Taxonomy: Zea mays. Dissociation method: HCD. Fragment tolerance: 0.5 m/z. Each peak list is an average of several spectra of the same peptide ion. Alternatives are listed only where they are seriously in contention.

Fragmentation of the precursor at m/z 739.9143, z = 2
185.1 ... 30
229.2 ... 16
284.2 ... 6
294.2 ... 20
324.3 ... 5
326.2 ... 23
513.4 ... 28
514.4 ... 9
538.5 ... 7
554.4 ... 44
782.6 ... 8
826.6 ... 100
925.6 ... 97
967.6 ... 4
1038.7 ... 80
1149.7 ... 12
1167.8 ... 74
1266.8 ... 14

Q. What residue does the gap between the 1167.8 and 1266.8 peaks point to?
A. Delta = 99.0; match: valine (V) (residue mass 99.1).

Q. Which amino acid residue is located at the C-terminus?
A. R (arginine).

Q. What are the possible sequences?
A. DPVELVEALLQPR
Estimated probability: 99%
Alternative assignments: none in contention

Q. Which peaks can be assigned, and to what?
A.
y4	513.4
y7	826.6
y8	925.6
y9	1038.7
y10	1167.8
y11	1266.8
b5	554.4
b7	782.6
y10-H2O	1149.7
b3-H2O	294.2
a2	185.1
a3	284.2
y4 isotope	514.4

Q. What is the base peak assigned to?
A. That peak, m/z 826.6, is y7: the last 7 residues (EALLQPR), charge 1+.

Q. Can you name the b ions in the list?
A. b5 and b7.